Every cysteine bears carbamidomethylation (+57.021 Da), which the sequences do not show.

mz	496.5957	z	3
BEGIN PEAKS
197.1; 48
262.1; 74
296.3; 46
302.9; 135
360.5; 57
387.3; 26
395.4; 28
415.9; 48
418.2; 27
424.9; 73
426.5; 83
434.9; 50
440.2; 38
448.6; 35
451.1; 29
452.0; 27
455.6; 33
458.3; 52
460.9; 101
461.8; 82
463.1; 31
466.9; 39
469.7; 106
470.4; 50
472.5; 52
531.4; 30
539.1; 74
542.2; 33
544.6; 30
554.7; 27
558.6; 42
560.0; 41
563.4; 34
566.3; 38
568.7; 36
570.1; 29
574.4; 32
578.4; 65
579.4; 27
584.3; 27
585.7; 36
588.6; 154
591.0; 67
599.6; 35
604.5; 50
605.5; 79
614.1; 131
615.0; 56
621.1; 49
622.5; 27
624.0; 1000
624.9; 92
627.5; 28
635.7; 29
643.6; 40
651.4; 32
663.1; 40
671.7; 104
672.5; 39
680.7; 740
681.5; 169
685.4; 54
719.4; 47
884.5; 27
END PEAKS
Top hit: KIAVVEEDGREDK
Est. probability: 0.99
PTMs: none
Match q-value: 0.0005
Neutral mass: 1486.765 Da
Fragment annotation:
y2 +DK 262.1
y5(2+) +GRE 302.9
y6 +D 719.4
y10(2+) 588.6
y11(2+) +A 624.0
y12(2+) +I 680.7
b8 884.5
b11(2+) +GRE 614.1
b12(2+) or y12-H2O(2+) 671.7

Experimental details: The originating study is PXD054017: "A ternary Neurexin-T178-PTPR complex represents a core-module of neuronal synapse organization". The study covers Mus musculus and Rattus norvegicus. Recorded for this sample: material: brain membrane fraction; treatment: affinity purification with anti-XKR6; method: Orbitrap Elite, CID top10. Proteins were cut into peptides with trypsin. MS2 fragmentation method: CID. Fragment m/z values are accurate only to about 0.5.